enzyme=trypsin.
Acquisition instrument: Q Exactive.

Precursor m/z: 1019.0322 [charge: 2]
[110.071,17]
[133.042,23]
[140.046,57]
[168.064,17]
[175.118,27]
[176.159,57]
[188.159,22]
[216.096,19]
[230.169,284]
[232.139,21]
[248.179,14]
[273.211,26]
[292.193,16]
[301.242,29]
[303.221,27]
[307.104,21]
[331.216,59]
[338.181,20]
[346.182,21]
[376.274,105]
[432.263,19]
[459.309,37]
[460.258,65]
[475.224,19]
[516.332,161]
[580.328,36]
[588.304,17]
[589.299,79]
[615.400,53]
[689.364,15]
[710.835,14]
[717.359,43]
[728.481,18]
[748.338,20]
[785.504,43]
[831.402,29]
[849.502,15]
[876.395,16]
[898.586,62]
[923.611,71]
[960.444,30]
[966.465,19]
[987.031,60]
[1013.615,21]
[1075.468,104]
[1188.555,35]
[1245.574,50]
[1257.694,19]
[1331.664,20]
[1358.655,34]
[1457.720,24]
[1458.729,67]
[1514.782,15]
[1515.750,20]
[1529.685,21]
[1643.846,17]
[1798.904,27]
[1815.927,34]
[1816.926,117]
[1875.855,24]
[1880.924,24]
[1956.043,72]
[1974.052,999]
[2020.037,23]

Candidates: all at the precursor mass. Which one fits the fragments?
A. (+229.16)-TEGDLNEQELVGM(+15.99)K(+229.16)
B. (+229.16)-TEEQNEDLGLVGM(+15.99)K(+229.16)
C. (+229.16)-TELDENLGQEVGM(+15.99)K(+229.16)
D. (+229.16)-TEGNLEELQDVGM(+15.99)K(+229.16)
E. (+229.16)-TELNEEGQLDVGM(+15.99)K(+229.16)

(+229.16)-TEEQNEDLGLVGM(+15.99)K(+229.16), labeled B.

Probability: 0.99
Ion assignments: 230.169 (intact tag) | 303.221 (a1) | 331.216 (b1) | 376.274 (y1) | 432.263 (a2) | 459.309 (y2-CH4SO) | 460.258 (b2) | 516.332 (y3-CH4SO) | 580.328 (y3) | 589.299 (b3) | 615.400 (y4-CH4SO) | 689.364 (a4) | 717.359 (b4) | 728.481 (y5-CH4SO) | 785.504 (y6-CH4SO) | 831.402 (b5) | 849.502 (y6) | 898.586 (y7-CH4SO) | 960.444 (b6) | 987.031 (p-CH4SO²⁺) | 1013.615 (y8-CH4SO) | 1075.468 (b7) | 1188.555 (b8) | 1245.574 (b9) | 1358.655 (b10) | 1457.720 (b11)